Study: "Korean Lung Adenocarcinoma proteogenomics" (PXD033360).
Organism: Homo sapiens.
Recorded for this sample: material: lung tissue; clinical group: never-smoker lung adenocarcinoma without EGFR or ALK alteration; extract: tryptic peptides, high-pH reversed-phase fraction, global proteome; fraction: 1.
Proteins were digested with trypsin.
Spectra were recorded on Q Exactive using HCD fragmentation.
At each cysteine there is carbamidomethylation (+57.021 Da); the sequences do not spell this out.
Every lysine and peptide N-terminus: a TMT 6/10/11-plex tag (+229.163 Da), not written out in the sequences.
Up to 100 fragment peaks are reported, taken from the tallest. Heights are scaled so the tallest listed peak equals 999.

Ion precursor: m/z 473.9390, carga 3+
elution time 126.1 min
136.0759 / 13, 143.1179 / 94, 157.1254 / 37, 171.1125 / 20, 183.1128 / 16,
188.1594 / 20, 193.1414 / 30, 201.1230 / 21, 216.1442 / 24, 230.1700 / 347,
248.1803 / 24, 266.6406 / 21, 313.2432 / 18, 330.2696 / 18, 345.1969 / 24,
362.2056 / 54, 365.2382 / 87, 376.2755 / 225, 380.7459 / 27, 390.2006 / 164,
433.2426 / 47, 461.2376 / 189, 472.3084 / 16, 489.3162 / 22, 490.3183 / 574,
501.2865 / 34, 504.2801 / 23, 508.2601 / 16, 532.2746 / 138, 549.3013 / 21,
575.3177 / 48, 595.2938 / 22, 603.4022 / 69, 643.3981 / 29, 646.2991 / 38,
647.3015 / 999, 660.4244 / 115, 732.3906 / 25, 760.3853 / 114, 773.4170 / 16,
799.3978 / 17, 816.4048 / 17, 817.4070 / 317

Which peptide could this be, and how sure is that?
CAADLGLNK
Estimated probability: 99%

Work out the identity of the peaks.
y1+ 376.2755, y2+ 490.3183, y3+ 603.4022, y4+ 660.4244, b1+ 390.2006, b2+ 461.2376, b3+ 532.2746, b4+ 647.3015, b5+ 760.3853, b6+ 817.4070, y2-H2O+ 472.3084, y4-NH3+ 643.3981, b6-H2O+ 799.3978, a1+ 362.2056, a2+ 433.2426, a3+ 504.2801, a5+ 732.3906, int LG-CO 143.1179, int LG 171.1125, tag ion 230.1700

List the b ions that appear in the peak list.
b1, b2, b3, b4, b5 and b6.